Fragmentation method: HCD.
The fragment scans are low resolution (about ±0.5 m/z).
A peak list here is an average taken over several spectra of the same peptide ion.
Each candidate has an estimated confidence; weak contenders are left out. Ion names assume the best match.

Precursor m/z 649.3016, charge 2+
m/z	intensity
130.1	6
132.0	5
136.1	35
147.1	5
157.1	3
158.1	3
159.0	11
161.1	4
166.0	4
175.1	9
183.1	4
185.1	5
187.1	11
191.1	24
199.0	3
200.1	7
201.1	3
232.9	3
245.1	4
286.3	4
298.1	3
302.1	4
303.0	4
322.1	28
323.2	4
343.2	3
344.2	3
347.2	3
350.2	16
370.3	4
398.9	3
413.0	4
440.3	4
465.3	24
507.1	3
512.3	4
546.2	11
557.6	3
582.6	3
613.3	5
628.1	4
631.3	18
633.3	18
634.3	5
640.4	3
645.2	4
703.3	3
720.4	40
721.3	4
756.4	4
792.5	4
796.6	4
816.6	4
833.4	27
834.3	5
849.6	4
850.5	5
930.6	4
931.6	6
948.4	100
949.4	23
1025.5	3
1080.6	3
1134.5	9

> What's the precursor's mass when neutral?
1296.589 Da, found by subtracting 1.00728 from the m/z and multiplying the difference by 2.

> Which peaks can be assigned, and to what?
mz,ion
175.1,y1
546.2,y4
633.3,y5
720.4,y6
833.4,y7
948.4,y8
1134.5,y9
350.2,b2
465.3,b3
157.1,y1-18
703.3,y6-17
322.1,a2
640.4,parent-18^2
159.0,immonium W
634.3,y5+i
721.3,y6+i
834.3,y7+i
949.4,y8+i

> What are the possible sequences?
YWDLSSGWQR [near certain]

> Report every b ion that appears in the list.
b2 and b3.

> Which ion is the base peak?
mz=948.4; ion=y8; description=the last 8 residues (DLSSGWQR), charge 1+

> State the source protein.
Translocation and assembly module subunit TamA (tamA, P0ADE4), residues 354 to 363.